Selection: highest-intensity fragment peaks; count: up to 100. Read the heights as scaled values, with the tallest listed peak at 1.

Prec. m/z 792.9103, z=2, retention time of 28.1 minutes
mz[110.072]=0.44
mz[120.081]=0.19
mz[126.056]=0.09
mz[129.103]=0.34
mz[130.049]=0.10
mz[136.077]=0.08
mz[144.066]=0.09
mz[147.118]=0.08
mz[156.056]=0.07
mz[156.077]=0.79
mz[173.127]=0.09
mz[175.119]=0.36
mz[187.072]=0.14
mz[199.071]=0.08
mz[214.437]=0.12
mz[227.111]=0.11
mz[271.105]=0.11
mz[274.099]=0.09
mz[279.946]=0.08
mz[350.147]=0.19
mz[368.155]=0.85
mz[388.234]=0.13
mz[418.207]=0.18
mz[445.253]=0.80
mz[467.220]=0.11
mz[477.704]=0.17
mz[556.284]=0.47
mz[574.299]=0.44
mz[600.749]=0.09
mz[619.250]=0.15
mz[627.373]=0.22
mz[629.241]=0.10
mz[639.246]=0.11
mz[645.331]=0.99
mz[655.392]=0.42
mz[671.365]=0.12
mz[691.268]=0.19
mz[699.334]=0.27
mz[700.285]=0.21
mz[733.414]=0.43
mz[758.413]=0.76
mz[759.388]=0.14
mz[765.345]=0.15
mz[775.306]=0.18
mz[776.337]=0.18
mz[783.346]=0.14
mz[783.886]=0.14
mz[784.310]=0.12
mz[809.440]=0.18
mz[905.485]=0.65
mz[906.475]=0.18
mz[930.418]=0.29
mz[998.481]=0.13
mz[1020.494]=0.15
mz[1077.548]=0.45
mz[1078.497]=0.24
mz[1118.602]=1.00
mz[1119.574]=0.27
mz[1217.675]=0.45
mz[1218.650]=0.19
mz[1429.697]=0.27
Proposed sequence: SRQLGLPGPPDVPDH, 99%
Formula: C69H109N21O22
Calculated mass: 1583.8056 Da
Error: +0.3 ppm
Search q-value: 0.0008
Protein: Inter-alpha-trypsin inhibitor heavy chain H4 (ITIH4, Q14624)
Protein's organism: Homo sapiens
Measured neutral mass: 1583.806 Da
Stretches of unproven order: S1-R2, Q3-L6, P7-G8, P9-D11
Peak assignments:
  110.072 imm H
  156.077 y1
  227.111 b2-NH3
  271.105 y2
  350.147 y3-H2O
  368.155 y3
  445.253 b9-NH3 2+
  467.220 y4
  655.392 b6
  671.365 y13 2+
  776.337 y7
  783.886 p-H2O 2+
  809.440 b8
  930.418 y9
  1118.602 b11
  1217.675 b12
  1429.697 b14

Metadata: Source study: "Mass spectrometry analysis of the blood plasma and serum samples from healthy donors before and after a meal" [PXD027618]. Sampled organism(s): Homo sapiens. The sample: material: blood serum; clinical group: healthy; extract: endogenous peptides (below 10 kDa ultrafiltrate, C18 desalted). Protease treatment was omitted before the peptides were measured. What were the spectra measured on? Q Exactive HF.